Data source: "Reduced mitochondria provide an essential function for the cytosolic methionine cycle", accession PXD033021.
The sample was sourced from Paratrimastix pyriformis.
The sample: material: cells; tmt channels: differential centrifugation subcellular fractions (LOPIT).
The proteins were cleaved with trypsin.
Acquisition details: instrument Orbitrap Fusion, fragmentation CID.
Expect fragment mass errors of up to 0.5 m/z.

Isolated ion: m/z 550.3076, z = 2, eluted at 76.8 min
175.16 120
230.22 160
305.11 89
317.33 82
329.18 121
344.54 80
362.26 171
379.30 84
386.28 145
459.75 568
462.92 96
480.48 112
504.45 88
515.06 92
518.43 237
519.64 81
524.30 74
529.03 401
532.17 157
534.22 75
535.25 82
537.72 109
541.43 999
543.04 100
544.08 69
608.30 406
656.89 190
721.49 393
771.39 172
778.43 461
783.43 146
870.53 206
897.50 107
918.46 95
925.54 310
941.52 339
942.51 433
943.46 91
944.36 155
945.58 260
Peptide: [+229.1629]-SYQIGFR
Estimated confidence: low
Alternative assignments: [+229.1629]-SYQLGFR (very low)
The sequence fits with Ile and with Leu.
Annotation, taking the likeliest candidate:
- y1, 175.16
- y2-NH3, 305.11
- b1, 317.33
- y3-NH3, 362.26
- y3, 379.30
- prec-H2O²⁺, 541.43
- b3, 608.30
- b4, 721.49
- b5, 778.43
- y6, 783.43
- a6, 897.50
- b6, 925.54